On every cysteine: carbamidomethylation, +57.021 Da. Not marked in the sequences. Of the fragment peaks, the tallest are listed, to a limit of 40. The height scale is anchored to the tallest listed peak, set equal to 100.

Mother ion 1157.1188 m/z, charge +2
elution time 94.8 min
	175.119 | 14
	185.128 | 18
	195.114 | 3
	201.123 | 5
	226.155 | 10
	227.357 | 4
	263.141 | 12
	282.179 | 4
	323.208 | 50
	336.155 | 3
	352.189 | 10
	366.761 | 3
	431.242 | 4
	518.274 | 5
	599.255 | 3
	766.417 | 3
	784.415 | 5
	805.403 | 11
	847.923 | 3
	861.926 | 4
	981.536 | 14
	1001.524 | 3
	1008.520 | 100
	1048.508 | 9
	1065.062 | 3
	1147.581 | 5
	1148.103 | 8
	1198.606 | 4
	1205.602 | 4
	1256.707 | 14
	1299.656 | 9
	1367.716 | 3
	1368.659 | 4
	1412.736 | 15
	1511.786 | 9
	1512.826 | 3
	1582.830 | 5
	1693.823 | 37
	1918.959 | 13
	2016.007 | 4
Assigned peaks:
1008.520 y18++
323.208 internal PPK
1693.823 y15
185.128 b2
1918.959 y17
263.141 internal VY
805.403 y7
226.155 internal PK
1148.103 precursor-H2O++
518.274 y4
1205.602 y11
2016.007 y18
282.179 internal ALP
431.242 y3
1368.659 y12
1065.062 y19++
195.114 internal PP
1001.524 b19-H2O++
Candidate: IALPPKPEVYGTIEGVMSHFK
How sure: highly likely
Modifications: none; Monoisotopic mass: 2312.2239 Da; Precursor error: -0.4 ppm; Share of listed intensity explained: 67%; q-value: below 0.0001; Protein: NADH-quinone oxidoreductase subunit D (nuoD, Q1D8S7); Position in protein: 315-335; Taxon: Myxococcus xanthus; Precursor neutral mass: 2312.223 Da

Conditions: Derived from Myxococcus xanthus DK 1622. The proteins were cleaved with trypsin. MS instrument: Q Exactive.